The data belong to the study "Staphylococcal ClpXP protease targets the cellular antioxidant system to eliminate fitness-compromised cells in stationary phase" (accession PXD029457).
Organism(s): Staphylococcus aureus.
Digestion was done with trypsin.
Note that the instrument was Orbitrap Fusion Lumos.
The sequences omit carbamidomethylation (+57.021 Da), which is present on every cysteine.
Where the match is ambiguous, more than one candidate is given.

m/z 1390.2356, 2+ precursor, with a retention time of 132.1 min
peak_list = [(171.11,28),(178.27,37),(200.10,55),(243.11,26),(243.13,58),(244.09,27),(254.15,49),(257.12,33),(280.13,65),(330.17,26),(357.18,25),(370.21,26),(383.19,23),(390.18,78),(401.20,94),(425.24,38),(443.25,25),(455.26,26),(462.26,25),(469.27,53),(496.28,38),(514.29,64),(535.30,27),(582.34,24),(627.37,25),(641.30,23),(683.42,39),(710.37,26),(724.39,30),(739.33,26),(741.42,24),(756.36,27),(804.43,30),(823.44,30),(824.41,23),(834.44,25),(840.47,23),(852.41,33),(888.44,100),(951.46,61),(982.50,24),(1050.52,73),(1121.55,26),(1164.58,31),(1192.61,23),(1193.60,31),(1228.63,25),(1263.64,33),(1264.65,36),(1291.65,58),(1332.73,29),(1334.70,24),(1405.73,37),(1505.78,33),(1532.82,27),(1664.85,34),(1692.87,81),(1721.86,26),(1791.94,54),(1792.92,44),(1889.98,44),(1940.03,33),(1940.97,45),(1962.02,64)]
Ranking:
  ASLELLNVESAQELGHVVAAVGLAQNF [0.60]
Precursor neutral mass: 2778.457 Da
Marked peaks: b3-H2O 254.15, y2 280.13, int(SLE) 330.17, int(GLAQ) 370.21, b4-H2O 383.19, y3-H2O 390.18, b4 401.20, int(SLEL) 443.25, b5-H2O 496.28, b5 514.29, b6 627.37, b7-NH3 724.39, b7 741.42, b8-NH3 823.44, y18-H2O 1792.92, b18 1889.98